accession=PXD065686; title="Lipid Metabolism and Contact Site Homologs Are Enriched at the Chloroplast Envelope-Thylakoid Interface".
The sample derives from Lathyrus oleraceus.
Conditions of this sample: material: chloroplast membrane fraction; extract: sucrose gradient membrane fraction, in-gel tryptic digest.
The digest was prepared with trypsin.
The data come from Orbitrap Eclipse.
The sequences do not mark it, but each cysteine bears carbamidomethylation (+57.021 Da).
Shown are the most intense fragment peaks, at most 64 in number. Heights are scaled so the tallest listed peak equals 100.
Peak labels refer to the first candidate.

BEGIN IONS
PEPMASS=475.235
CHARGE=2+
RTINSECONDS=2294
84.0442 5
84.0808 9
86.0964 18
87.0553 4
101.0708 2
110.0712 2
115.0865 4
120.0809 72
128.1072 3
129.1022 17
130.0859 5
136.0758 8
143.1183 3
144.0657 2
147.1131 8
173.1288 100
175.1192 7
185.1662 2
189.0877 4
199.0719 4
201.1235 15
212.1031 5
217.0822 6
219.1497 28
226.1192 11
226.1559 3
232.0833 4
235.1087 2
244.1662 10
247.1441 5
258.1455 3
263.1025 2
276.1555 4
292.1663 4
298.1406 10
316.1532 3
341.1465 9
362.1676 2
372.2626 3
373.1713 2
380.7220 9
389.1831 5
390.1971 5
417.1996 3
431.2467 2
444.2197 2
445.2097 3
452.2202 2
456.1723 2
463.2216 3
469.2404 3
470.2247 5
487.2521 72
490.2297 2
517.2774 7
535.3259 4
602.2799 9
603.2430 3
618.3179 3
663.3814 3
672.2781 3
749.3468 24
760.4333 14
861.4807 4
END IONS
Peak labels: immonium E-H2O = 84.04; immonium K-NH3 = 84.08; immonium L/I = 86.10; immonium N = 87.06; immonium F = 120.08; y1-H2O = 129.10; y1-NH3 = 130.09; y1 = 147.11; a2 = 173.13; b2 = 201.12; internal PN = 212.10; internal FD-CO = 235.11; y2-H2O = 258.15; internal FD = 263.10; y2 = 276.16; internal PNE = 341.15; y3-NH3 = 373.17; y3 = 390.20; b4-H2O = 445.21; internal DPNE = 456.17; b4 = 463.22; y4-H2O = 469.24; y4-NH3 = 470.22; y4 = 487.25; y5 = 602.28; y6 = 749.35
Peptide call: SLFDPNEK
Estimated confidence: secure
Elemental formula: C42H64N10O15; Backbone bonds with an ion: 6 of 7; Observed mass: 948.455 Da; Order not shown by the fragments: S1-L2
Likely also present: FVDTVTPQYKPK, charge 3, m/z 474.93; its peaks: y2 = 244.17; b2 = 247.14; y3 = 372.26; y4 = 535.33; y5 = 663.38; y6 = 760.43; y7 = 861.48